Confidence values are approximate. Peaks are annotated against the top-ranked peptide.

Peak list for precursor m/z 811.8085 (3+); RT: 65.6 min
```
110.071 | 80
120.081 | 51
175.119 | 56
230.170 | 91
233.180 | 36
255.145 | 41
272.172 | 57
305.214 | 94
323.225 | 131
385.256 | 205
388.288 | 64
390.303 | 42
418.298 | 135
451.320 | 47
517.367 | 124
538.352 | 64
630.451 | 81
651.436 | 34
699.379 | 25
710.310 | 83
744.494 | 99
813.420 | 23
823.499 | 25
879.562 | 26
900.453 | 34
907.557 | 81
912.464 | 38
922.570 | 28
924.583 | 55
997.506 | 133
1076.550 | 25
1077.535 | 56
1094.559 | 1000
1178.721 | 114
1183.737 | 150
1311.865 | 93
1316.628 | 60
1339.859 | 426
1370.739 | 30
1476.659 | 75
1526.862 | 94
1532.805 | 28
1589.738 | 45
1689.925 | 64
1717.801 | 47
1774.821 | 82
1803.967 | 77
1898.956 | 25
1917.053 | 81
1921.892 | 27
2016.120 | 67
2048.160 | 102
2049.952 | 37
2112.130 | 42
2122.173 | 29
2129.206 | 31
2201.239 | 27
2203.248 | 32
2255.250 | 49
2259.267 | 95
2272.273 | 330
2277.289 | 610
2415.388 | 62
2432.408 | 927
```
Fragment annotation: 175.119 -> y1 +R, 272.172 -> y2 +P, 385.256 -> y3 +L, 699.379 -> y6 +AQD, 813.420 -> y7 +N, 900.453 -> y8 +S, 997.506 -> y9 +P, 1094.559 -> y10 +P, 1526.862 -> y11 +K(+304.21), 1689.925 -> y12 +Y, 1803.967 -> y13 +N, 1917.053 -> y14 +L, 2016.120 -> y15 +V, 418.298 -> b1 +(+304.21)-L, 517.367 -> b2 +V, 630.451 -> b3 +L, 744.494 -> b4 +N, 907.557 -> b5 +Y, 1339.859 -> b6 +K(+304.21), 255.145 -> y2-NH3, 1076.550 -> y10-H2O, 1077.535 -> y10-NH3, 390.303 -> a1, 879.562 -> a5, 1311.865 -> a6, 823.499 -> int LNYK(+304.21), 305.214 -> tag ion
Peptide candidates:
1. (+304.21)-LVLNYK(+304.21)PPSNAQDLPR, almost certain, 99%
Elemental formula: C98[13C]14H183N25[15N]4O30
Calculated monoisotopic mass: 2432.4037 Da
Precursor mass error: -0.0 ppm
Bond coverage: 13 of 15
Species: Rattus norvegicus
Observed mass: 2432.404 Da
Order not shown by the fragments: A11-D13

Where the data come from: Sample source (organism): Rattus norvegicus. Sample details: material: hippocampus; time: young adult (8 weeks old at start); tmt mix: ethanol gavage and water gavage rats; fraction: 20. The peptides result from digestion with trypsin. Spectra from Q Exactive HF.